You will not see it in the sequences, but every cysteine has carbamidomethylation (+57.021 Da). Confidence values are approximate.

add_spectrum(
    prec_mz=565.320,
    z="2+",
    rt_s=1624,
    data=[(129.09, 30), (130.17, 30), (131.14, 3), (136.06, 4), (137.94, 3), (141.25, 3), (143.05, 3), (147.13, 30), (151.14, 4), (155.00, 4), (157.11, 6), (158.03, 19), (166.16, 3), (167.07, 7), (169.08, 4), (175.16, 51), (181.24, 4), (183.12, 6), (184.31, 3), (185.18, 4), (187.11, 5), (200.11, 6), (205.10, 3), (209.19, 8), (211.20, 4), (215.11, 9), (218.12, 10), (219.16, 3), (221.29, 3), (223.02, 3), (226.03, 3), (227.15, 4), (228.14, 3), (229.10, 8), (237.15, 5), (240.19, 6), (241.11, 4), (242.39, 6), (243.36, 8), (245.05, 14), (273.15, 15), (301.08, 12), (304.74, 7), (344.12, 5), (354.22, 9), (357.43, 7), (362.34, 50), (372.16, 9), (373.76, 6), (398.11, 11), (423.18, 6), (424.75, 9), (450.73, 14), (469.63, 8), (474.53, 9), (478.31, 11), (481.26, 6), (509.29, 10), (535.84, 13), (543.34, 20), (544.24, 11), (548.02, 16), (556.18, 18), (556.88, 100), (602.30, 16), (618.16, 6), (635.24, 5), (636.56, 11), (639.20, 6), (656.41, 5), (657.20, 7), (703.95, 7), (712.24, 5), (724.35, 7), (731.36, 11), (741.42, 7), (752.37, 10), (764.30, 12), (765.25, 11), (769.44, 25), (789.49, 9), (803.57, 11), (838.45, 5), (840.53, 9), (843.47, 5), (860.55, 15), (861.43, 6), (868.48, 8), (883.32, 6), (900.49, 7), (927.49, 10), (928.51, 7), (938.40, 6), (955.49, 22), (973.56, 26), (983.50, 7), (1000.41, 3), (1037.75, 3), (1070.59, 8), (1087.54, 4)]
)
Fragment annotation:
| m/z | ion |
|---|---|
| 175.16 | y1 +R |
| 602.30 | y6 |
| 731.36 | y7 +E |
| 860.55 | y8 +E |
| 973.56 | y9 +L |
| 656.41 | b6 |
| 769.44 | b7 +L |
| 868.48 | b8 +V |
| 955.49 | b9 +S |
| 157.11 | y1-H2O |
| 158.03 | y1-NH3 |
| 245.05 | y2-NH3 |
| 843.47 | y8-NH3 |
| 752.37 | b7-NH3 |
| 129.09 | a1 |
| 741.42 | a7 |
| 840.53 | a8 |
| 927.49 | a9 |
| 478.31 | b9(2+) or y9-H2O(2+) |
| 556.18 | parent-H2O(2+) |
| 861.43 | y8+i |
Putative peptide: RLEEAGLVSR
Certainty: secure
PTMs: none; Elemental formula: C47H84N16O16; Theoretical neutral mass: 1128.6251 Da; Share of listed intensity explained: 31%; Bond coverage: 8 of 9; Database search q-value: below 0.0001; Stretches of unproven order: A5-G6

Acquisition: Organism(s): Mycolicibacterium smegmatis. Sample conditions: material: whole cells; medium: Middlebrook 7H9; time: mid-exponential phase (OD600 0.8); genotype: nagA deletion mutant. Protease for the digest: trypsin. MS instrument: Orbitrap Fusion. Fragment m/z values are accurate only to about 0.5.